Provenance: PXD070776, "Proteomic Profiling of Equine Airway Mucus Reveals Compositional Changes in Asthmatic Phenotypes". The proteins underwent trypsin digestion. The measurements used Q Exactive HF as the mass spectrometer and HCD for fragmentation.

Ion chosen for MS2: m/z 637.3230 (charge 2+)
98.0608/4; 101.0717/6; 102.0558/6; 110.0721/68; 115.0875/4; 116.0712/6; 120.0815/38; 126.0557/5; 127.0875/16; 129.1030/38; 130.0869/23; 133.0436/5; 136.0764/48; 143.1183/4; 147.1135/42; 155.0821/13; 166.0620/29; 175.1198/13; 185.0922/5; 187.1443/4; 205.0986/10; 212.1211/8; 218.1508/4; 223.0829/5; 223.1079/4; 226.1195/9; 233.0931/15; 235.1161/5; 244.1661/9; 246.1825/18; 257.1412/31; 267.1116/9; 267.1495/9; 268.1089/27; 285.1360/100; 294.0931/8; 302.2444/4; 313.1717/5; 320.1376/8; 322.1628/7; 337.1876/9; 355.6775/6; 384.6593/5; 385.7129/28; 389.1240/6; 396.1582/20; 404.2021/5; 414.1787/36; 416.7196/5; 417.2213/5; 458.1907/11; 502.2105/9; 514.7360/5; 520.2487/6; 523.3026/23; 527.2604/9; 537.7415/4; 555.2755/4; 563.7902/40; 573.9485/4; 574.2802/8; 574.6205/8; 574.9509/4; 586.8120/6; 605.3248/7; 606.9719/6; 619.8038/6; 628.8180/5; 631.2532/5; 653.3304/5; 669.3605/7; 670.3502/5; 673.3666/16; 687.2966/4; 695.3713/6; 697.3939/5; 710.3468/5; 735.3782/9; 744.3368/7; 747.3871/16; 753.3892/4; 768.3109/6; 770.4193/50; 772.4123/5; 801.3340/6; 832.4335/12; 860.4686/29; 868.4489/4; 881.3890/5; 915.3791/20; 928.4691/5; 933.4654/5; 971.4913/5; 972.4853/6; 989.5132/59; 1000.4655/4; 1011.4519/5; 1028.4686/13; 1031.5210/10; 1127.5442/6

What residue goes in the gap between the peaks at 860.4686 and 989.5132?
The spacing comes out at 129.0446. That corresponds to glutamate (E), residue mass 129.0426.

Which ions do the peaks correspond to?
immonium E: 102.0558
immonium H: 110.0721
immonium F: 120.0815
y1-H2O: 129.1030
y1-NH3: 130.0869
immonium C(cam): 133.0436
y1: 147.1135
y2: 246.1825
a2: 257.1412
HE internal: 267.1116
b2: 285.1360
C(+57.02)NN internal: 389.1240
b3: 414.1787
b7²⁺: 458.1907
IC(+57.02)NN internal: 502.2105
b8²⁺: 514.7360
b4: 527.2604
y9-NH3²⁺: 555.2755
y9²⁺: 563.7902
p-NH3²⁺: 628.8180
b5: 687.2966
y6: 747.3871
b6: 801.3340
y7: 860.4686
b7: 915.3791
y8-H2O: 971.4913
y8-NH3: 972.4853
y8: 989.5132
a8: 1000.4655
b8-NH3: 1011.4519
b8: 1028.4686
b9: 1127.5442

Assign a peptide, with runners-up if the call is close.
* FHEIC(+57.02)NNLVK, probability 99%

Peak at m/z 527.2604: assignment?
Peak at m/z 527.2604, assigned b4: the first 4 residues (FHEI), charge 1+.

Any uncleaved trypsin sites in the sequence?
Missed sites: 0.

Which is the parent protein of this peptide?
ADP-ribosylation factor-like protein 6-interacting protein 1-like protein (K9K292), residues 105 to 114 (shared; other genes: 1).

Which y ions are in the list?
y1, y2, y6, y7, y8 and y9.